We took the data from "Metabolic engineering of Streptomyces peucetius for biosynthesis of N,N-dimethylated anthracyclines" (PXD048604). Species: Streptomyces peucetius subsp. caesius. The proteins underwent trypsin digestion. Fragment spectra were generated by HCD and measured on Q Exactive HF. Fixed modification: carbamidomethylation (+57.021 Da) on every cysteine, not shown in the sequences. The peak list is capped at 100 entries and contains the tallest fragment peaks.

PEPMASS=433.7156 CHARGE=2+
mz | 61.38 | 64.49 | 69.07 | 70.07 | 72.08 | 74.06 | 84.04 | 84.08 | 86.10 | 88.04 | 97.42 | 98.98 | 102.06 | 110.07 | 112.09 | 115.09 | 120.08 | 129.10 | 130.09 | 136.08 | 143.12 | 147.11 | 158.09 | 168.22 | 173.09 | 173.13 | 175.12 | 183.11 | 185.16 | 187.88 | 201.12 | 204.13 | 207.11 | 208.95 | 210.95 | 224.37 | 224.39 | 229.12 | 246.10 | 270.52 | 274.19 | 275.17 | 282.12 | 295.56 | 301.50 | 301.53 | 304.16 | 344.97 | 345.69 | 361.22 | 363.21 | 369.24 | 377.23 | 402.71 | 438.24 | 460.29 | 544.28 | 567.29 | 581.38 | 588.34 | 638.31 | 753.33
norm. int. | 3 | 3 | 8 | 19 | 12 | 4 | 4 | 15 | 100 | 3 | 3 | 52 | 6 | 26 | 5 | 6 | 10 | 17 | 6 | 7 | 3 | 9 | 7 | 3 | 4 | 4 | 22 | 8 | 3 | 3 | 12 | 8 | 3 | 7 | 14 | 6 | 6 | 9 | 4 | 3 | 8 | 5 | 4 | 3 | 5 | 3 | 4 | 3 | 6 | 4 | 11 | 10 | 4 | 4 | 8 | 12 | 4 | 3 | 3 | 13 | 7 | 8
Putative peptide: IDAEYAGK - confident
Monoisotopic mass: 865.4181 Da
Intensity explained: 37%
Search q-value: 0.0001
Protein's organism: Streptomyces peucetius
Measured neutral mass: 865.417 Da
What each peak is: 84.04 Imm-E-H2O; 84.08 Imm-K-NH3; 86.10 Imm-L/I; 88.04 Imm-D; 102.06 Imm-E; 129.10 y1-H2O; 130.09 y1-NH3; 136.08 Imm-Y; 147.11 y1; 201.12 a2; 204.13 y2; 229.12 b2; 275.17 y3; 438.24 y4; 638.31 y6